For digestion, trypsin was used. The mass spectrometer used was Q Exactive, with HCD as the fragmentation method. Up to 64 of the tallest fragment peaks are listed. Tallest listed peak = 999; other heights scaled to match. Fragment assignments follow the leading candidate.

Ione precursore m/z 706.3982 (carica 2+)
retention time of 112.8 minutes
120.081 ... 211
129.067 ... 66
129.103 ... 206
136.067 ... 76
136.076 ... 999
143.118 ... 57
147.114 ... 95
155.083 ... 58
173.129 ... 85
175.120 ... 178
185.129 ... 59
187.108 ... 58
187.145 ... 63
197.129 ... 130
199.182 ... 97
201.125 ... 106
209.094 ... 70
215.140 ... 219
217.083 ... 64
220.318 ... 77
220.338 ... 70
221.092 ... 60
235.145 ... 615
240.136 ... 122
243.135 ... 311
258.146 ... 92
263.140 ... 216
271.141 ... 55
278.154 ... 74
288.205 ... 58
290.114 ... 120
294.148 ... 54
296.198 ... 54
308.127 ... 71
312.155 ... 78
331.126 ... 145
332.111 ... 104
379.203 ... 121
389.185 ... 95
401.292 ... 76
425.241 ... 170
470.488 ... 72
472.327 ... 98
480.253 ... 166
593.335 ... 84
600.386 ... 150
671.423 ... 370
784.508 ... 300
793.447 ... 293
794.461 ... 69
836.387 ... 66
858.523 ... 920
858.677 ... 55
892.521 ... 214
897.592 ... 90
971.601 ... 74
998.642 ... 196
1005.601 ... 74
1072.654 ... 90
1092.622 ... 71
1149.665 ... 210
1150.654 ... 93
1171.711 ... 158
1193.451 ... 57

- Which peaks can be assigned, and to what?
  147.114 [y1+ +K], 278.154 [y2+ +M], 379.203 [y3+ +T], 480.253 [y4+ +T], 593.335 [y5+ +L], 793.447 [y7+ +SL], 892.521 [y8+ +V], 1005.601 [y9+ +L], 1092.622 [y10+ +S], 1149.665 [y11+ +G], 263.140 [b2+ +VY], 129.103 [y1-H2O+], 389.185 [b4-H2O+], 235.145 [a2+], 240.136 [int(GSL-H2O)], 258.146 [int(GSL)], 290.114 [int(YGS-H2O)], 308.127 [int(YGS)], 136.076 [imm Y]

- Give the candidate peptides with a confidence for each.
  VYGSLVSLLTTMK (99%)

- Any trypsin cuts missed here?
  Missed sites: 0.

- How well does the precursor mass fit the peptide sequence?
  The error is +1.8 ppm, given a calculated m/z of 706.3969.